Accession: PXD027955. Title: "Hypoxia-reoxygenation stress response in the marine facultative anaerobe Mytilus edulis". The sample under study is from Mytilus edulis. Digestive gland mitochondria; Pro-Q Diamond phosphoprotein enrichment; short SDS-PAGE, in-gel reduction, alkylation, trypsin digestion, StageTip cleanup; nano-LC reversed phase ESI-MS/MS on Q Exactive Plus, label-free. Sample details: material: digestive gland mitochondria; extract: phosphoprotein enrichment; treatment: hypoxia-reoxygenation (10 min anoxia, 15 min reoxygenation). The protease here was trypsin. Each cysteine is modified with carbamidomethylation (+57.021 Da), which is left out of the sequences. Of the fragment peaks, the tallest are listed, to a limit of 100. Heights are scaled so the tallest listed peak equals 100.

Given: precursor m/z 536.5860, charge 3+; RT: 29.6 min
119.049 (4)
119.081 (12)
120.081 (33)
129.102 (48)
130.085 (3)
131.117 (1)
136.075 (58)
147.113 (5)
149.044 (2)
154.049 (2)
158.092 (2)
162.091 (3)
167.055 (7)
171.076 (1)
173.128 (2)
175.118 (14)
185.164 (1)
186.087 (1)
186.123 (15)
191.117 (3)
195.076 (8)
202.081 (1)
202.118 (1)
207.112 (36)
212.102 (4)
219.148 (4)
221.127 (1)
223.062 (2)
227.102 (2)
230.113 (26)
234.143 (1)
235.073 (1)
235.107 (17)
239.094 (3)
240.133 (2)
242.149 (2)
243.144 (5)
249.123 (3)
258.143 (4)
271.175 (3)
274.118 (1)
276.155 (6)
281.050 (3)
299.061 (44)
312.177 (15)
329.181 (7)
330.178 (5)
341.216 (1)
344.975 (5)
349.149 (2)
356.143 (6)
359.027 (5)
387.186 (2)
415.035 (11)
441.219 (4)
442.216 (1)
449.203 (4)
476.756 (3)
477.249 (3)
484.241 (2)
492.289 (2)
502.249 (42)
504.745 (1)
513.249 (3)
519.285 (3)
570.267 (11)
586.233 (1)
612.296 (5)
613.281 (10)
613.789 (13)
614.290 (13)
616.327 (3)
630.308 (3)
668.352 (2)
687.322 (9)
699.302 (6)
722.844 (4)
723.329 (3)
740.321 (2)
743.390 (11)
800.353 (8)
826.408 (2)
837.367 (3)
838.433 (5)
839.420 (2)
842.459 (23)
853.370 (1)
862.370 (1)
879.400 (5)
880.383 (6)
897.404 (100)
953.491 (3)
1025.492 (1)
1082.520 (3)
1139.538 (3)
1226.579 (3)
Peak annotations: y1 +R at 175.118; y2 +H at 312.177; y3 +E at 441.219; y4 +E at 570.267; y5 +E at 699.302; y6 +T at 800.353; y7 +P at 897.404; y7²⁺ at 449.203; y8 +K at 1025.492; y8²⁺ at 513.249; y9 +G at 1082.520; y10 +G at 1139.538; y11 +S at 1226.579; y11²⁺ at 613.789; y12²⁺ +F at 687.322; y13²⁺ +A at 722.844; b2 +YA at 235.107; y1-NH3 at 158.092; y7-H2O at 879.400; y7-NH3 at 880.383; y8-NH3²⁺ at 504.745; a2 at 207.112; int(GK) at 186.123; int(SGG) at 202.081; int(GGK) at 243.144; int(SGGK) at 330.178; int(FSGG) at 349.149; int(PTEEE) at 586.233; immonium F at 120.081; immonium Y at 136.075; y11²⁺ M+1 at 614.290
Leading candidate: YAFSGGKPTEEEHR [0.99]
Mods: none | Chemical formula: C70H102N20O24 | Mass error: -0.9 ppm | Bond coverage: 13 of 13 | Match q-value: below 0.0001